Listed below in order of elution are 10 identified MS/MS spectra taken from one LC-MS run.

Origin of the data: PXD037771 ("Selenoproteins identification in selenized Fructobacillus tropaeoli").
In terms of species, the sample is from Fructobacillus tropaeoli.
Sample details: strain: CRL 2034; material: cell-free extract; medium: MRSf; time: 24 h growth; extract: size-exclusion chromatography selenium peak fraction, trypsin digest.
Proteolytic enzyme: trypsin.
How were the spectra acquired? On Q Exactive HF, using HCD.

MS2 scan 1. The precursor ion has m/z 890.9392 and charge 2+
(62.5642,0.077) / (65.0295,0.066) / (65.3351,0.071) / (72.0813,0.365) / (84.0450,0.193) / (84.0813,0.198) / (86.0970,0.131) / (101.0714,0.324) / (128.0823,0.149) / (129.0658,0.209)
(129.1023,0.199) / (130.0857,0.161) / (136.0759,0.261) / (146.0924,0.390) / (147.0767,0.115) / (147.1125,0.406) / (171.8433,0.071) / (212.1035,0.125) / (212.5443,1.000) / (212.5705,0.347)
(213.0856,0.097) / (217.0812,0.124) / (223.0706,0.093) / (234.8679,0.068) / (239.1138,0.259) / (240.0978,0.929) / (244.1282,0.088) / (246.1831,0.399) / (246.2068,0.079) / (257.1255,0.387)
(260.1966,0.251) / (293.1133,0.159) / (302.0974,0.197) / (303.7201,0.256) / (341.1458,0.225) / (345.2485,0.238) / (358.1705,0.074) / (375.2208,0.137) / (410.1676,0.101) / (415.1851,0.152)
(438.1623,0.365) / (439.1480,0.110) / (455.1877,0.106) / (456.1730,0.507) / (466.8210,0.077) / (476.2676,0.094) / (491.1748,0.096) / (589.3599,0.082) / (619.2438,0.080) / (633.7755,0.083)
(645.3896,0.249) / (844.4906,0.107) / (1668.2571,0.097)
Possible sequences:
- QQTDYETAAQGSGVVVK [good, 90%]
Explained intensity: 54%
Protein: S1-C subfamily (FTRO_0040760, A0A3F3H1C5)
Assignments:
* 147.1125 = y1
* 246.1831 = y2
* 345.2485 = y3
* 645.3896 = y7
* 844.4906 = y9
* 257.1255 = b2
* 358.1705 = b3
* 129.1023 = y1-H2O
* 130.0857 = y1-NH3
* 239.1138 = b2-H2O
* 240.0978 = b2-NH3
* 341.1458 = b3-NH3
* 455.1877 = b4-H2O
* 456.1730 = b4-NH3
* 619.2438 = b5-NH3
* 101.0714 = a1
* 217.0812 = int. TD
* 244.1282 = int. TAA
* 293.1133 = int. YE
* 72.0813 = V immonium
* 84.0450 = E-H2O immonium
* 84.0813 = K-NH3 immonium
* 136.0759 = Y immonium

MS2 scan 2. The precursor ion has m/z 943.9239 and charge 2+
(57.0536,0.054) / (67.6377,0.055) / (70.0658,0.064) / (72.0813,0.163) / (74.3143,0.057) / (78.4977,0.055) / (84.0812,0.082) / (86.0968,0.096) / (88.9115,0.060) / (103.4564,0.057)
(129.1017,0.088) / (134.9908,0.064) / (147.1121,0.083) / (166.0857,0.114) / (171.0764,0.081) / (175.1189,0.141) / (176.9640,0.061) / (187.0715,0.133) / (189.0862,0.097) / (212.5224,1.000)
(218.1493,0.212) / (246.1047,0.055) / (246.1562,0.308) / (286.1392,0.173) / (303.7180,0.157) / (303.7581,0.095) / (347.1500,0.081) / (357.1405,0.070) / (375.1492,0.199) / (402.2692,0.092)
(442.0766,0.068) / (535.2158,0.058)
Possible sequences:
- STGEVM[Oxidation]GTADNYDQALAK [good, 90%]
Explained intensity: 36%
Protein: Carbamoyl phosphate synthase large chain (carB, A0ABM9MYW1)
Assignments:
* 147.1121 = y1
* 218.1493 = y2
* 402.2692 = y4
* 189.0862 = b2
* 246.1047 = b3
* 375.1492 = b4
* 129.1017 = y1-H2O
* 171.0764 = b2-H2O
* 357.1405 = b4-H2O
* 286.1392 = int. GEV
* 72.0813 = V immonium
* 84.0812 = K-NH3 immonium
* 86.0968 = L/I immonium

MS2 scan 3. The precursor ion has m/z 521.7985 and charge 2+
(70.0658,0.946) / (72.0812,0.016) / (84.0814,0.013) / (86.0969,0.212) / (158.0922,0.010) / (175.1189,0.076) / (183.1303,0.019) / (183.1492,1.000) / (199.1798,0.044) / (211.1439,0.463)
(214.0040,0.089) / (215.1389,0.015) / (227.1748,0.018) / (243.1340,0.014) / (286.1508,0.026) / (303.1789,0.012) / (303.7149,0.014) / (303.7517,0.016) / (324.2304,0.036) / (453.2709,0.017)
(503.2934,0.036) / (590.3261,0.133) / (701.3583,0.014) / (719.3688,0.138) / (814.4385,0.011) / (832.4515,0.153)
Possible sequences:
- PIIESSIQR [firm, 99%]
Explained intensity: 95%
Protein: Small ribosomal subunit protein bS20 (rpsT, A0A3F3H206)
Assignments:
* 175.1189 = y1
* 303.1789 = y2
* 503.2934 = y4
* 590.3261 = y5
* 719.3688 = y6
* 832.4515 = y7
* 211.1439 = b2
* 324.2304 = b3
* 453.2709 = b4
* 158.0922 = y1-NH3
* 286.1508 = y2-NH3
* 701.3583 = y6-H2O
* 814.4385 = y7-H2O
* 183.1492 = a2
* 199.1798 = int. II-CO
* 215.1389 = int. IE-CO
* 227.1748 = int. II
* 243.1340 = int. IE
* 70.0658 = P immonium
* 86.0969 = L/I immonium

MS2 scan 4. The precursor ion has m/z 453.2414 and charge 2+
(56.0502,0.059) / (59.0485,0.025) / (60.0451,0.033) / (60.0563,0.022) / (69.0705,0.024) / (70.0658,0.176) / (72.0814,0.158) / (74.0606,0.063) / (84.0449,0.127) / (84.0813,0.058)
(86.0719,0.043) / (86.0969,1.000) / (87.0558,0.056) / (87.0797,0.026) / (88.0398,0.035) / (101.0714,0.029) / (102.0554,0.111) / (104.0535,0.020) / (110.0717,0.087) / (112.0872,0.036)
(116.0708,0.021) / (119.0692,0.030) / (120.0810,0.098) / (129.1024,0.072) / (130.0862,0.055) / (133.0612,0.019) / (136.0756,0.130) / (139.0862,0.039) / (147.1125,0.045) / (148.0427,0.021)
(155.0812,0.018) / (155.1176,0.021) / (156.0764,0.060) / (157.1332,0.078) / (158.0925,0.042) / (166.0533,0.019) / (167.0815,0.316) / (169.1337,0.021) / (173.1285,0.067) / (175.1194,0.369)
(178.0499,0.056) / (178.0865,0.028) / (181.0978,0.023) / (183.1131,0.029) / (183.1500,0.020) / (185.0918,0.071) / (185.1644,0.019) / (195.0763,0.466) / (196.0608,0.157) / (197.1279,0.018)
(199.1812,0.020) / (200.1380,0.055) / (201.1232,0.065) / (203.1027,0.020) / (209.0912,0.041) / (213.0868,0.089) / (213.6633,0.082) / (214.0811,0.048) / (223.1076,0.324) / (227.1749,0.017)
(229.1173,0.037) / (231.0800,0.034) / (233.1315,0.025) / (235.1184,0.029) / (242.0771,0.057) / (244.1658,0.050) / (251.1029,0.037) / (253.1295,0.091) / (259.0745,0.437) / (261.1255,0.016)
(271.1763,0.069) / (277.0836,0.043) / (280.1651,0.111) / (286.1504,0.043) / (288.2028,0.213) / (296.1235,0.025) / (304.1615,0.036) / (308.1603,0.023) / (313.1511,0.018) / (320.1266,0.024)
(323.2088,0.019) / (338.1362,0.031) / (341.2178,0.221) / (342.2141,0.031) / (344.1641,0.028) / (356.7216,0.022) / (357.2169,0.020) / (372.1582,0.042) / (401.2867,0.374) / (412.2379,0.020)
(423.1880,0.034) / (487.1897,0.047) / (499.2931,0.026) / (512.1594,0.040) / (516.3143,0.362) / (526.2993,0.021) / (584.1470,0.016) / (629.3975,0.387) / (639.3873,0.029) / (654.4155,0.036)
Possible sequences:
- EM[Oxidation]LDIIR [firm, 99%]
Explained intensity: 46%
Protein: Diacylglycerol kinase (FTRO_0022230, A0A3F3H268)
Assignments:
* 175.1194 = y1
* 288.2028 = y2
* 401.2867 = y3
* 516.3143 = y4
* 629.3975 = y5
* 277.0836 = b2
* 158.0925 = y1-NH3
* 271.1763 = y2-NH3
* 213.0868 = b2-CH4SO
* 259.0745 = b2-H2O
* 372.1582 = b3-H2O
* 487.1897 = b4-H2O
* 102.0554 = a1
* 199.1812 = int. II-CO
* 201.1232 = int. LD-CO
* 227.1749 = int. II
* 229.1173 = int. LD
* 233.1315 = int. M[Oxidation]L-CO
* 261.1255 = int. M[Oxidation]L
* 84.0449 = E-H2O immonium
* 86.0969 = L/I immonium
* 88.0398 = D immonium
* 104.0535 = M immonium
* 112.0872 = R-NH3 immonium

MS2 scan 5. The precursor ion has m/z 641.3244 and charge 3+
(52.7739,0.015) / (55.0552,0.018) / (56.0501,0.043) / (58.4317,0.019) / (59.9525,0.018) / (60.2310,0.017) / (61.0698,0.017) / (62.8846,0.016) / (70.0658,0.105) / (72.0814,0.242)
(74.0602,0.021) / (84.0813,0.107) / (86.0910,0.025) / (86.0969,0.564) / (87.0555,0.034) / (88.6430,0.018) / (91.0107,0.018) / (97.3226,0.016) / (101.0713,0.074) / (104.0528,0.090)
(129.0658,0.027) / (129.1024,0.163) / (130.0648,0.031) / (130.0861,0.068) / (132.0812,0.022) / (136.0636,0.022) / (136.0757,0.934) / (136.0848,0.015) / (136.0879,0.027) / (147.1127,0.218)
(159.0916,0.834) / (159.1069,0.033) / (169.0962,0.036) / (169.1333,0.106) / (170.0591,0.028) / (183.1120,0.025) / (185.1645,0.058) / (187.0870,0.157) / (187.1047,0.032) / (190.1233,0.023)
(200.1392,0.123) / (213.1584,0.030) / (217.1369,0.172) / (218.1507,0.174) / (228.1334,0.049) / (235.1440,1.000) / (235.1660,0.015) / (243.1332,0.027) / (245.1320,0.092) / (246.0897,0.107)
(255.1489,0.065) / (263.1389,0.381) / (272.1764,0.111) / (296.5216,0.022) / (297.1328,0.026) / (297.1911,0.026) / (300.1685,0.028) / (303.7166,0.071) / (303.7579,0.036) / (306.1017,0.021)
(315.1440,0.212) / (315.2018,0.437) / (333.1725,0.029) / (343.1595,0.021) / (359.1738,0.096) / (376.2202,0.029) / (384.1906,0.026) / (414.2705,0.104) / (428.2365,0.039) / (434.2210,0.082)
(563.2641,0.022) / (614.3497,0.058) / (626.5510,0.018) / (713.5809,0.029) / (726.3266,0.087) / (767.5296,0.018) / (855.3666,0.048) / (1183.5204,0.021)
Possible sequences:
- YVIMNLDDDTKAEVPAK [good, 90%]
Explained intensity: 67%
Protein: Valine--tRNA ligase (valS, A0A3F3GZL7)
Assignments:
* 147.1127 = y1
* 74.0602 = y1++
* 218.1507 = y2
* 315.2018 = y3
* 414.2705 = y4
* 614.3497 = y6
* 263.1389 = b2
* 376.2202 = b3
* 129.1024 = y1-H2O
* 130.0861 = y1-NH3
* 200.1392 = y2-H2O
* 297.1911 = y3-H2O
* 235.1440 = a2
* 169.0962 = int. PA
* 185.1645 = int. VI-CO
* 213.1584 = int. VI
* 217.1369 = int. IM-CO
* 228.1334 = int. NL
* 245.1320 = int. IM
* 246.0897 = int. MN
* 343.1595 = int. NLD
* 359.1738 = int. IMN
* 70.0658 = P immonium
* 72.0814 = V immonium
* 84.0813 = K-NH3 immonium
* 86.0969 = L/I immonium
* 87.0555 = N immonium
* 104.0528 = M immonium
* 136.0757 = Y immonium
Probably mixed in: GAWLEYETDAK/2 at m/z 641.80, with b2 129.0658, b3 315.1440, y4 434.2210, y5 563.2641, y6 726.3266, y7 855.3666

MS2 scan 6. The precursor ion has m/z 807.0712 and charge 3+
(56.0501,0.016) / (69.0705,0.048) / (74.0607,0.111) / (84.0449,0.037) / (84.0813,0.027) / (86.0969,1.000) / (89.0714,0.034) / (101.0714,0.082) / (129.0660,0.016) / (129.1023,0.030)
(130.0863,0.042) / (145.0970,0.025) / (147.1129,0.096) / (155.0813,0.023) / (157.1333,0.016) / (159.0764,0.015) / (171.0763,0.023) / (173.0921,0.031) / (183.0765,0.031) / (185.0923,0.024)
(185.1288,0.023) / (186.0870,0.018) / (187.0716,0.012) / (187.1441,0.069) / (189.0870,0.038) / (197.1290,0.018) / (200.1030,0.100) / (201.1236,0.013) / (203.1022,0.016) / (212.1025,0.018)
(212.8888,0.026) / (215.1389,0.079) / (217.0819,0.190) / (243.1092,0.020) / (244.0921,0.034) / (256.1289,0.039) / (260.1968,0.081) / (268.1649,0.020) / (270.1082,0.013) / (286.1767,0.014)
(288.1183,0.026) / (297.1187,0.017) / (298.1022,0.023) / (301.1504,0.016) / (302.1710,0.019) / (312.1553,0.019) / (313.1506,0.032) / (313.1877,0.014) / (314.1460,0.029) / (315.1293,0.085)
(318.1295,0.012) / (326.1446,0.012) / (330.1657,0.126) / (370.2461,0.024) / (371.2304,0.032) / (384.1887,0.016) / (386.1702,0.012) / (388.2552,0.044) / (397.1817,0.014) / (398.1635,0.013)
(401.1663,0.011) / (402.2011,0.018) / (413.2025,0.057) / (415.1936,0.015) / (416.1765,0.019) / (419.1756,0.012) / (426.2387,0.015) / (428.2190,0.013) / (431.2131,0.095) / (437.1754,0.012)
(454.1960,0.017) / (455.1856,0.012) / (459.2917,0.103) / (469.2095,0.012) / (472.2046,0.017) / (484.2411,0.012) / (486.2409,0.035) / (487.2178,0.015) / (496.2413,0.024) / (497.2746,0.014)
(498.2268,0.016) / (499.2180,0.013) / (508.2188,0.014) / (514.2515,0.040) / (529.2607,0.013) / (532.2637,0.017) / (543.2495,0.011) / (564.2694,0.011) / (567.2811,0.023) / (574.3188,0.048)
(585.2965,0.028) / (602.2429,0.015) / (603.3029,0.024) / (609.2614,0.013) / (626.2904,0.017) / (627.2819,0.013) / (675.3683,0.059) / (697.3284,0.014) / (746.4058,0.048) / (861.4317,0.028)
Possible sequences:
- TDITTAQNAGTATIAQDATDAQLK [firm, 99%]
Explained intensity: 81%
Protein: Exopolysaccharide export protein/domain GumC/Wzc1 (GumC) (R53137_KAKDMLNK_00104, A0ABN9YNG7)
Assignments:
* 147.1129 = y1
* 74.0607 = y1++
* 260.1968 = y2
* 388.2552 = y3
* 459.2917 = y4
* 574.3188 = y5
* 675.3683 = y6
* 746.4058 = y7
* 861.4317 = y8
* 217.0819 = b2
* 330.1657 = b3
* 431.2131 = b4
* 532.2637 = b5
* 603.3029 = b6
* 129.1023 = y1-H2O
* 130.0863 = y1-NH3
* 370.2461 = y3-H2O
* 371.2304 = y3-NH3
* 486.2409 = y9-H2O++
* 312.1553 = b3-H2O
* 413.2025 = b4-H2O
* 514.2515 = b5-H2O
* 189.0870 = a2
* 302.1710 = a3
* 129.0660 = int. AG
* 145.0970 = int. TA-CO
* 155.0813 = int. TA-H2O
* 157.1333 = int. IA-CO
* 159.0764 = int. GT
* 173.0921 = int. TA
* 185.0923 = int. TT-H2O
* 185.1288 = int. IA
* 186.0870 = int. NA
* 187.0716 = int. DA
* 187.1441 = int. IT-CO
* 197.1290 = int. IT-H2O
* 200.1030 = int. AQ
* 203.1022 = int. TT
* 215.1389 = int. IT
* 243.1092 = int. QN
* 244.0921 = int. QD
* 268.1649 = int. ATI-H2O
* 270.1082 = int. DAT-H2O
* 286.1767 = int. ATI
* 288.1183 = int. DAT
* 301.1504 = int. TAQ
* 313.1877 = int. IAQ
* 314.1460 = int. AQN
* 315.1293 = int. AQD
* 386.1702 = int. AQDA
* 402.2011 = int. TTAQ
* 415.1936 = int. TAQN
* 416.1765 = int. QDAT
* 84.0449 = Q-NH3 immonium
* 84.0813 = K-NH3 immonium
* 86.0969 = L/I immonium
* 101.0714 = Q immonium

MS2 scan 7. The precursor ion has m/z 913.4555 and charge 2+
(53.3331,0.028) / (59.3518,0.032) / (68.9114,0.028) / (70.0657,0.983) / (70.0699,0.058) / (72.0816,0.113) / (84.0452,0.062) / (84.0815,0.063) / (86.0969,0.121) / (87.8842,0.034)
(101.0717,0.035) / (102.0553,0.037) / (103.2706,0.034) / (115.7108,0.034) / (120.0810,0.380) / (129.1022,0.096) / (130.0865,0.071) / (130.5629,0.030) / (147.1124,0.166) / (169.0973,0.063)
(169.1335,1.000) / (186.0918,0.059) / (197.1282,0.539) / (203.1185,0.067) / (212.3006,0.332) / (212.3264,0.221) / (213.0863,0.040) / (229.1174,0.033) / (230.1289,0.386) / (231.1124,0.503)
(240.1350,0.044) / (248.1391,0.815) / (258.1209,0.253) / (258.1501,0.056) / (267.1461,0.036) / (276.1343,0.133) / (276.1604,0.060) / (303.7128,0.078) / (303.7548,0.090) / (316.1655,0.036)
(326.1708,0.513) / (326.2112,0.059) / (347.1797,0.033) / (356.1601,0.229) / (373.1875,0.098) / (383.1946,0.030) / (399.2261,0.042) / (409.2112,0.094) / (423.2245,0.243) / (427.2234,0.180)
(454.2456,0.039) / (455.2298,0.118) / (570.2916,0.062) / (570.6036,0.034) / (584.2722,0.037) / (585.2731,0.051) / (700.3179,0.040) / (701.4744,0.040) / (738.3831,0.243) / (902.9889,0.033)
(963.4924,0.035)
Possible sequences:
- QFPVETSADLPAFFEK [good, 90%]
Explained intensity: 69%
Protein: Contains 4VR domain (FTRO_0013440, A0A3F3H134)
Assignments:
* 147.1124 = y1
* 423.2245 = y3
* 570.2916 = y4
* 738.3831 = y6
* 276.1343 = b2
* 373.1875 = b3
* 129.1022 = y1-H2O
* 130.0865 = y1-NH3
* 258.1209 = b2-H2O
* 356.1601 = b3-NH3
* 454.2456 = b4-H2O
* 455.2298 = b4-NH3
* 584.2722 = b5-NH3
* 101.0717 = a1
* 248.1391 = a2
* 169.0973 = int. PA
* 169.1335 = int. PV-CO
* 197.1282 = int. PV
* 229.1174 = int. VE
* 316.1655 = int. PAF
* 326.1708 = int. PVE
* 70.0657 = P immonium
* 72.0816 = V immonium
* 84.0452 = E-H2O immonium
* 84.0815 = K-NH3 immonium
* 86.0969 = L/I immonium
* 102.0553 = E immonium
* 120.0810 = F immonium

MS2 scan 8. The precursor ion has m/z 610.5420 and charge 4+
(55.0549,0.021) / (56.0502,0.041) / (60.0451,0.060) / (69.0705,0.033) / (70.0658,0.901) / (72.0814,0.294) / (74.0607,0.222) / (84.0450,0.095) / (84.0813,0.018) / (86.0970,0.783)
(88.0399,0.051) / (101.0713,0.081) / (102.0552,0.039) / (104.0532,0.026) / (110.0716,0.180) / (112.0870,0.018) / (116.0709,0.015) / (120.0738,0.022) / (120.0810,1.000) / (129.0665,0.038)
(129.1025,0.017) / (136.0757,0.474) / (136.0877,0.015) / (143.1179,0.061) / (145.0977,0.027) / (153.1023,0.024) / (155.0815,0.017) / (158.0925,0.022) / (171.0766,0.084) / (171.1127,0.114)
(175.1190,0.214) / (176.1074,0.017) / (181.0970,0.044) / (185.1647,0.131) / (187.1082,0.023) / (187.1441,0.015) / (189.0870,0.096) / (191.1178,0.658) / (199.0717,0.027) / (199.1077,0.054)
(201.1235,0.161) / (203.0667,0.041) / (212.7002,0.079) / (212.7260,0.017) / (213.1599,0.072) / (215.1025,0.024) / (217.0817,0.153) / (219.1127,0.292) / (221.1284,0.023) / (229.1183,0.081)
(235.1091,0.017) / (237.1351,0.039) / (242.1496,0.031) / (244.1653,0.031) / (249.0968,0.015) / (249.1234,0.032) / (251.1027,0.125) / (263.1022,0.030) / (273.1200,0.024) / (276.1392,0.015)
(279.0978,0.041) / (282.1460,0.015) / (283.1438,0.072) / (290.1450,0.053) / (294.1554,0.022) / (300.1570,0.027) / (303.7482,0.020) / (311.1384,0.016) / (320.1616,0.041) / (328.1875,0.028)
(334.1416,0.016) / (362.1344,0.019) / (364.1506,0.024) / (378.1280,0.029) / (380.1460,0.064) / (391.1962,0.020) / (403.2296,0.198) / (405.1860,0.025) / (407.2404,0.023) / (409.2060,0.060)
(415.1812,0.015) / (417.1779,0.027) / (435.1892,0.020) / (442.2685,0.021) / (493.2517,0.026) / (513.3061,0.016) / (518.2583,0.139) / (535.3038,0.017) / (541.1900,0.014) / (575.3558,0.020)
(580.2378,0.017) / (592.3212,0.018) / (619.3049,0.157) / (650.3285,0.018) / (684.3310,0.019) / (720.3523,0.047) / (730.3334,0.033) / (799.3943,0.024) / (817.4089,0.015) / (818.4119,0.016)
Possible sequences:
- AFTDYFDDIQHVGIPTTDLDR [firm, 99%]
Explained intensity: 85%
Protein: Lactoylglutathione lyase-like protein (FTRO_0013530, A0A3F3GZ87)
Assignments:
* 175.1190 = y1
* 290.1450 = y2
* 403.2296 = y3
* 518.2583 = y4
* 619.3049 = y5
* 720.3523 = y6
* 817.4089 = y7
* 409.2060 = y7++
* 219.1127 = b2
* 320.1616 = b3
* 435.1892 = b4
* 158.0925 = y1-NH3
* 273.1200 = y2-NH3
* 799.3943 = y7-H2O
* 417.1779 = b4-H2O
* 580.2378 = b5-H2O
* 191.1178 = a2
* 143.1179 = int. GI-CO
* 171.1127 = int. GI
* 181.0970 = int. PT-H2O
* 189.0870 = int. TD-CO
* 199.0717 = int. TD-H2O
* 199.1077 = int. PT
* 201.1235 = int. DI-CO
* 217.0817 = int. TD
* 221.1284 = int. FT-CO
* 229.1183 = int. DI
* 235.1091 = int. FD-CO
* 237.1351 = int. HV
* 242.1496 = int. IQ
* 249.1234 = int. FT
* 251.1027 = int. DY-CO
* 263.1022 = int. FD
* 279.0978 = int. DY
* 282.1460 = int. PTT-H2O
* 283.1438 = int. YF-CO
* 294.1554 = int. HVG
* 300.1570 = int. PTT
* 311.1384 = int. YF
* 362.1344 = int. TDY-H2O
* 364.1506 = int. FTD
* 378.1280 = int. FDD
* 380.1460 = int. TDY
* 407.2404 = int. HVGI
* 415.1812 = int. PTTD
* 541.1900 = int. DYFD
* 70.0658 = P immonium
* 72.0814 = V immonium
* 74.0607 = T immonium
* 84.0450 = Q-NH3 immonium
* 86.0970 = L/I immonium
* 88.0399 = D immonium
* 101.0713 = Q immonium
* 110.0716 = H immonium
* 112.0870 = R-NH3 immonium
* 120.0810 = F immonium
* 136.0757 = Y immonium

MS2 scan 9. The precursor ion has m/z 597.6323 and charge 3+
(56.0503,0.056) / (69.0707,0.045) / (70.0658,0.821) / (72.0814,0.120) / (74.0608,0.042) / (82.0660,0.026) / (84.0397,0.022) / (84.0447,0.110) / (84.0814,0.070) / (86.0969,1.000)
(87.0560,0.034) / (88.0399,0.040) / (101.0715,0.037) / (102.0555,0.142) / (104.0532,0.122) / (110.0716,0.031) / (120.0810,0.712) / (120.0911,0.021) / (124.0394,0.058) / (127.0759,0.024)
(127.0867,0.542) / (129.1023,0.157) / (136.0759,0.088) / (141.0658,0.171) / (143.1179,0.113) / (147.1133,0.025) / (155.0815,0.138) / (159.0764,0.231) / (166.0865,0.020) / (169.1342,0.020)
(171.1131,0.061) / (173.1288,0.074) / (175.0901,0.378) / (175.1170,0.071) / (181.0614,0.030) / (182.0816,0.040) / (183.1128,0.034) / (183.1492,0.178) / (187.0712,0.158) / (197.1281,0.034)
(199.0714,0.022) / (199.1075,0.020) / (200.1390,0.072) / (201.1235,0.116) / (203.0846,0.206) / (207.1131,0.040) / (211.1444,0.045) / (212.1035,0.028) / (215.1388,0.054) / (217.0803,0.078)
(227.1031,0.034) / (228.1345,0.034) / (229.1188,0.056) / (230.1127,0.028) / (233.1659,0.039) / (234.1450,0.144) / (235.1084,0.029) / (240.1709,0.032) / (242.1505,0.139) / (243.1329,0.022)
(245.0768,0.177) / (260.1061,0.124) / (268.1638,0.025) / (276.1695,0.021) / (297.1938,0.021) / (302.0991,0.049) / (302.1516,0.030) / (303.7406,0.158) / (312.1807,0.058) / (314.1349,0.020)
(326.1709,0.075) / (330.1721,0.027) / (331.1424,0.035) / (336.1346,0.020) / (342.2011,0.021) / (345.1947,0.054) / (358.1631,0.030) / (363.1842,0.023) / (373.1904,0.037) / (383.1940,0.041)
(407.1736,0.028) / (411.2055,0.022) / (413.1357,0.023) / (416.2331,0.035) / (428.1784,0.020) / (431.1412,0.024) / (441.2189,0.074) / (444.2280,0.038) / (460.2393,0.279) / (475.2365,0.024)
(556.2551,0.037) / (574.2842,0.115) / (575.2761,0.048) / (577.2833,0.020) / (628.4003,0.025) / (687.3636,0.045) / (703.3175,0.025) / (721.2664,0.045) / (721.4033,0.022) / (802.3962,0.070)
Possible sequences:
- AMGIAMFGPIDINPESK [firm, 99%]
Explained intensity: 72%
Protein: Fructokinase (FTRO_0070900, A0A3F3H2T3)
Assignments:
* 147.1133 = y1
* 74.0608 = y1++
* 234.1450 = y2
* 363.1842 = y3
* 460.2393 = y4
* 574.2842 = y5
* 687.3636 = y6
* 802.3962 = y7
* 203.0846 = b2
* 260.1061 = b3
* 373.1904 = b4
* 444.2280 = b5
* 575.2761 = b6
* 129.1023 = y1-H2O
* 175.0901 = a2
* 345.1947 = a4
* 416.2331 = a5
* 127.0867 = int. GP-CO
* 143.1179 = int. GI-CO
* 155.0815 = int. GP
* 171.1131 = int. GI
* 183.1492 = int. PI-CO
* 199.0714 = int. ES-H2O
* 199.1075 = int. PE-CO
* 200.1390 = int. IN-CO
* 201.1235 = int. ID-CO
* 211.1444 = int. PI
* 212.1035 = int. NP
* 217.0803 = int. ES
* 227.1031 = int. PE
* 228.1345 = int. IN
* 229.1188 = int. ID
* 242.1505 = int. GIA
* 268.1638 = int. GPI
* 302.1516 = int. MGI
* 314.1349 = int. PES
* 326.1709 = int. PID
* 342.2011 = int. IDI
* 383.1940 = int. GPID
* 407.1736 = int. AMFG
* 428.1784 = int. NPES
* 70.0658 = P immonium
* 84.0447 = E-H2O immonium
* 84.0814 = K-NH3 immonium
* 86.0969 = L/I immonium
* 87.0560 = N immonium
* 88.0399 = D immonium
* 102.0555 = E immonium
* 104.0532 = M immonium
* 120.0810 = F immonium

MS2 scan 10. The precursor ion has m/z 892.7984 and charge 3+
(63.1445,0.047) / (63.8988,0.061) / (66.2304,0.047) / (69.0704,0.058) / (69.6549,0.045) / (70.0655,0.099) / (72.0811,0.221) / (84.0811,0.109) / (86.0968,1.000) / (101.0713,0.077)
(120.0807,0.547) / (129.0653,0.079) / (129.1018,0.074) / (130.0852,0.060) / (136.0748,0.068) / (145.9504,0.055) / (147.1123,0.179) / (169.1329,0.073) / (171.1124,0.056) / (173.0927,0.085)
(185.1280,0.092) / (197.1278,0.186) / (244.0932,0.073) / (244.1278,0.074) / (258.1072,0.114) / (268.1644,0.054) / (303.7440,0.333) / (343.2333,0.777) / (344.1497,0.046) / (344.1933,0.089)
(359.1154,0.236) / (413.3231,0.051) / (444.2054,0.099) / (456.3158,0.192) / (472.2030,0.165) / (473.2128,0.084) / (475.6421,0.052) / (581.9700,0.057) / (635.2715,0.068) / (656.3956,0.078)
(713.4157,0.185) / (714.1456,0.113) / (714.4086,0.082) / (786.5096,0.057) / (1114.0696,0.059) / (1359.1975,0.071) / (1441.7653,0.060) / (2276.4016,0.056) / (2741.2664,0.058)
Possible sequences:
- DGADIYLQQDIDFITAALGAEIPVK [good, 90%]
Explained intensity: 76%
Assignments:
* 147.1123 = y1
* 343.2333 = y3
* 456.3158 = y4
* 656.3956 = y6
* 713.4157 = y7
* 244.0932 = b3
* 359.1154 = b4
* 472.2030 = b5
* 635.2715 = b6
* 129.1018 = y1-H2O
* 130.0852 = y1-NH3
* 444.2054 = a5
* 129.0653 = int. GA
* 169.1329 = int. PV-CO
* 171.1124 = int. LG
* 173.0927 = int. TA
* 185.1280 = int. AL
* 197.1278 = int. PV
* 244.1278 = int. TAA
* 258.1072 = int. GAE
* 70.0655 = P immonium
* 72.0811 = V immonium
* 84.0811 = K-NH3 immonium
* 86.0968 = L/I immonium
* 101.0713 = Q immonium
* 120.0807 = F immonium
* 136.0748 = Y immonium